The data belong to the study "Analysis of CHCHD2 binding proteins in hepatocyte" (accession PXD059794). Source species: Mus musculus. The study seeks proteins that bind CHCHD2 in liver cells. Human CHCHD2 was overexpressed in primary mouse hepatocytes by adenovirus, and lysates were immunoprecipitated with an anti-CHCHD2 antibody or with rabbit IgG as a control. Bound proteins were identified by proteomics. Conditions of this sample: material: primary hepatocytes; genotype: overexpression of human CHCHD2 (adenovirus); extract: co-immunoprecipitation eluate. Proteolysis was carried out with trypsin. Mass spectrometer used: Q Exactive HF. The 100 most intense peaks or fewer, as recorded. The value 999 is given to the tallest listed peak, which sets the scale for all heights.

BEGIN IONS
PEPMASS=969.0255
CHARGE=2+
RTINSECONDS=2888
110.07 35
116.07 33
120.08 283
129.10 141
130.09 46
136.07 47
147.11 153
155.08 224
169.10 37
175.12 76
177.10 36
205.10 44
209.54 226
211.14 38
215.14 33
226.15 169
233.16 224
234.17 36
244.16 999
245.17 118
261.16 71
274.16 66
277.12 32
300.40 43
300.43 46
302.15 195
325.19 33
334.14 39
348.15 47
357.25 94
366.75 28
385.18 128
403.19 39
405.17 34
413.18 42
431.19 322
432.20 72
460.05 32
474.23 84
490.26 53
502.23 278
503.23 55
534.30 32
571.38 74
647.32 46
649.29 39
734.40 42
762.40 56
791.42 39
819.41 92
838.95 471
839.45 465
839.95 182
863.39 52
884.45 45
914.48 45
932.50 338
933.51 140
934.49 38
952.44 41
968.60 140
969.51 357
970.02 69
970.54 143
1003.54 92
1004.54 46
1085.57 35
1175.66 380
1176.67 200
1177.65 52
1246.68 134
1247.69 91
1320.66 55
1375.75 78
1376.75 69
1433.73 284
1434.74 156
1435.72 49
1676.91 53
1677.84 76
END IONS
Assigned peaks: 147.11: y1, 244.16: y2, 357.25: y3, 571.38: y5, 1175.66: y10, 1246.68: y11, 1375.75: y12, 1676.91: y15, 838.95: y15++, 261.16: b2, 762.40: b7, 129.10: y1-H2O, 130.09: y1-NH3, 226.15: y2-H2O, 233.16: a2, 155.08: PG internal, 169.10: AP internal, 177.10: GF-CO internal, 205.10: GF internal, 211.14: LP internal, 215.14: TL internal, 277.12: FE internal, 302.15: PGF internal, 334.14: GFE internal, 348.15: FEA internal, 405.17: GFEA internal, 431.19: PGFE internal, 490.26: PTYK internal, 502.23: PGFEA internal, 120.08: F immonium, 136.07: Y immonium, 234.17: a2 iso1, 245.17: y2 iso1, 432.20: PGFE internal iso1, 503.23: PGFEA internal iso1, 839.45: y15++ iso1, 839.95: y15++ iso2, 1176.67: y10 iso1, 1247.69: y11 iso1, 1376.75: y12 iso1
Proposed peptide: FLPGFEAPTYKDTLLPK 99%
Elemental formula: C94H141N19O25
Monoisotopic mass: 1936.0346 Da
Matched intensity: 64%
Protein match: 4-hydroxyphenylpyruvate dioxygenase (Hpd, P49429)
Taxon: Mus musculus
Precursor neutral mass: 1936.036 Da
Order not shown by the fragments: F1-L2, P3-F5, P8-D12, T13-L14